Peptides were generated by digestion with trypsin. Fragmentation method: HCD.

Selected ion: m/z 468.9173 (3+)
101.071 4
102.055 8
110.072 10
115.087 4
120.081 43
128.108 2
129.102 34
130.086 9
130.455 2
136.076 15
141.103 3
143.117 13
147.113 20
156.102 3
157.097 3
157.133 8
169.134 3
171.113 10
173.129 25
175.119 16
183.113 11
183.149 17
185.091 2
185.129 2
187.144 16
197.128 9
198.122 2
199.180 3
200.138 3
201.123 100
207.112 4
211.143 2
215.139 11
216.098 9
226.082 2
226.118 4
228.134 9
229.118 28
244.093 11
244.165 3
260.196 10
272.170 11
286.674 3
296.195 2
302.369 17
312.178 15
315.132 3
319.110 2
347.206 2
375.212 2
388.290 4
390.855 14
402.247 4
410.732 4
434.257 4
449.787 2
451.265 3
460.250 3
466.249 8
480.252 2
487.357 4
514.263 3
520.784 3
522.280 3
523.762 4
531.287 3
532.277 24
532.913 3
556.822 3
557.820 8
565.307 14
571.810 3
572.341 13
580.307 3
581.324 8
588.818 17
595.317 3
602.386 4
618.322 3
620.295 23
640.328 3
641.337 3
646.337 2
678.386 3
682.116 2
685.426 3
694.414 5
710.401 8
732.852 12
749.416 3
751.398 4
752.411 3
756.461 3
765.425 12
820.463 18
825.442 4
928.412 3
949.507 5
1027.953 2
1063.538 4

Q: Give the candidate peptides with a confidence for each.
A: DLINEAM(+15.99)DVKLK
How sure: 99%

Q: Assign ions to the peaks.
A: 201.123 = a2, 129.102 = y1-H2O, 229.118 = b2, 532.277 = y9 2+, 147.113 = y1, 820.463 = y7, 588.818 = y10 2+, 260.196 = y2, 130.086 = y1-NH3, 102.055 = Imm-E, 466.249 = y8-H2O 2+, 949.507 = y8, 523.762 = y9-NH3 2+, 410.732 = y7 2+, 487.357 = y4, 602.386 = y5, 1063.538 = y9, 388.290 = y3, 756.461 = y7-CH4SO, 749.416 = y6, 580.307 = y10-NH3 2+, 685.426 = y6-CH4SO, 315.132 = NEA internal, 375.212 = y6 2+

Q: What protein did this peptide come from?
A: Serine/threonine-protein kinase 4 (STK4, Q13043), residues 292 to 303.